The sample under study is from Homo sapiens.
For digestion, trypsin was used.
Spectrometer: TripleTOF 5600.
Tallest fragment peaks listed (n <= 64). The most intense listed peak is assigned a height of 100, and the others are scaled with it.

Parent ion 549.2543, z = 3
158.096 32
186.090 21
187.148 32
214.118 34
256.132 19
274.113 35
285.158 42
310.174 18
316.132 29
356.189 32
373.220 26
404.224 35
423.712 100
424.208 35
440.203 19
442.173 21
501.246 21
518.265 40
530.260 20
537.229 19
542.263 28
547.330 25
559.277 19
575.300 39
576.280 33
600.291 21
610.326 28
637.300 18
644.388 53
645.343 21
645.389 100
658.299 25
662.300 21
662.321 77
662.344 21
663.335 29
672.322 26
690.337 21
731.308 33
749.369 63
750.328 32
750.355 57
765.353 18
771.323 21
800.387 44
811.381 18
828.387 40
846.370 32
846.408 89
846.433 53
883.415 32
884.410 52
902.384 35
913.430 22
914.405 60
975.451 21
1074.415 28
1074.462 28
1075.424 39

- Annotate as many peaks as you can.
  m/z 423.71: y9^2+
m/z 846.41: y9
m/z 662.32: y7
m/z 285.16: b4
m/z 518.27: y5
m/z 828.39: y9-H2O
m/z 575.30: y6
m/z 404.22: y4
m/z 214.12: b3
m/z 356.19: b5
m/z 542.26: b6
m/z 975.45: y10
m/z 501.25: y5-NH3

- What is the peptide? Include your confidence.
    AAAAAWEEPSSGNGTAR - 0.99

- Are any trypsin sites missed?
  Zero.

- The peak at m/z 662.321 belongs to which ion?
  At m/z 662.321: y7, corresponding to the last 7 residues (SGNGTAR), charge 1+.

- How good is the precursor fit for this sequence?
  With a calculated m/z of 549.2570, the error comes to -4.9 ppm.

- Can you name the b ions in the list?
  b3, b4, b5 and b6.